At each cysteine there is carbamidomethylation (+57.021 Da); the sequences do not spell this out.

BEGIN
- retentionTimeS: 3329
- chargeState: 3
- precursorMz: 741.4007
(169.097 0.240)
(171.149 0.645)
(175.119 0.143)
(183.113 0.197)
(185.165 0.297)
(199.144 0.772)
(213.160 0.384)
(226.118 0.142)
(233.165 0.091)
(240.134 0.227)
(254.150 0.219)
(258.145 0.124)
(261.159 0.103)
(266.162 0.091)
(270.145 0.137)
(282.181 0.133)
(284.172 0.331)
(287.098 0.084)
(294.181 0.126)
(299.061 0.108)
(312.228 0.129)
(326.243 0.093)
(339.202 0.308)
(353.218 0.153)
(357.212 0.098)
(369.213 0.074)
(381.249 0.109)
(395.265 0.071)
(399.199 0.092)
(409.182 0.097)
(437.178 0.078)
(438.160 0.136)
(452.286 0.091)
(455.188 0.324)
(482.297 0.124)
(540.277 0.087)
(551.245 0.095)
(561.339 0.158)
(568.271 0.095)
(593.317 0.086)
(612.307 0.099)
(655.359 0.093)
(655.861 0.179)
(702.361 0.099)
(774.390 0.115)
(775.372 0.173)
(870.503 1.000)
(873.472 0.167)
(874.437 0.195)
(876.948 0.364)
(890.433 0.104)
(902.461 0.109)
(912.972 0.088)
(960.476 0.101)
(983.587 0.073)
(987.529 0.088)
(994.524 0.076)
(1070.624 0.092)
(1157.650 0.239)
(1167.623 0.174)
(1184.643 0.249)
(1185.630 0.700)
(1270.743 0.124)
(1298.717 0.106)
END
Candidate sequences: {"VVISAPAGNDLPTIVYNVN(deam)HK": "95%"}
Modified residues: deamidation on N19
Monoisotopic mass: 2221.1743 Da
Mass error: +2.7 ppm
Bonds covered: 11 of 20
Observed mass: 2221.180 Da
Order taken from the database: S4-A5, P6-D10, P12-T13, N17-V18, H20-K21
Fragment ions:
| m/z | ion |
|---|---|
| 171.149 | a2 |
| 199.144 | b2 |
| 226.118 | internal PAG |
| 240.134 | internal APA |
| 266.162 | y2-H2O |
| 284.172 | y2 |
| 287.098 | internal GND |
| 312.228 | b3 |
| 369.213 | internal ISAP |
| 381.249 | b4-H2O |
| 399.199 | y3 |
| 452.286 | b5-H2O |
| 455.188 | internal PAGND |
| 568.271 | internal PAGNDL |
| 593.317 | y10(2+) |
| 612.307 | y5 |
| 775.372 | y6 |
| 874.437 | y7 |
| 876.948 | y16(2+) |
| 987.529 | y8 |
| 1167.623 | y10-H2O |
| 1185.630 | y10 |
| 1298.717 | y11 |

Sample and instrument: Peptides were generated by digestion with trypsin. Acquisition was done on Q Exactive HF.